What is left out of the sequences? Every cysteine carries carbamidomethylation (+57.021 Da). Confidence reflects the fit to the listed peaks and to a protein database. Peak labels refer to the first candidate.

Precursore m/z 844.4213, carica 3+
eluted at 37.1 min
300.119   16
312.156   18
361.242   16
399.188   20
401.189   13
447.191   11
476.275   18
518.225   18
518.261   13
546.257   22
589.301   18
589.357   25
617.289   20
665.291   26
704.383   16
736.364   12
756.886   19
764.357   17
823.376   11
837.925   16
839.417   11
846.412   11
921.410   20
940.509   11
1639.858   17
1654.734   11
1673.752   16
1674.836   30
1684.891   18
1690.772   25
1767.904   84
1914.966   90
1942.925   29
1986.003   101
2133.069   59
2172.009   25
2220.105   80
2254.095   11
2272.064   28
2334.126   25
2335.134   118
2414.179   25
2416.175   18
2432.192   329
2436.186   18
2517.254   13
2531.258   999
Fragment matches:
361.242,y3
476.275,y4
589.357,y5
704.383,y6
940.509,y8
1639.858,y15
1767.904,y17
1914.966,y18
1986.003,y19
2133.069,y20
2220.105,y21
2335.134,y22
2432.192,y23
312.156,b3
399.188,b4
546.257,b5
617.289,b6
764.357,b7
1942.925,b19
2272.064,b22
2414.179,y23-H2O
518.261,a5
589.301,a6
736.364,a7
2531.258,p
300.119,int PDS
447.191,int PDSF
518.225,int PDSFA
665.291,int PDSFAF
Proposed peptides:
- VPDSFAFGAQSVGRGDHVDLDTLK, very high
Modified residues: none; Chemical formula: C111H171N31O37; Calculated monoisotopic mass: 2530.2452 Da; Precursor error: -1.2 ppm; Intensity explained: 88%; Protein match: TonB-dependent outer membrane channel HutA (hutA, A0A0H3CA06); Residues: 126-149; Observed mass: 2530.242 Da

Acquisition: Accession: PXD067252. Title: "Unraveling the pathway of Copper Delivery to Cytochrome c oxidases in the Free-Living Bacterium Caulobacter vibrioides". Sample from Caulobacter vibrioides NA1000. Recorded for this sample: strain: NA1000; material: whole cells. Enzymatic digestion was performed using trypsin. The mass spectrometer used for acquisition was timsTOF Pro.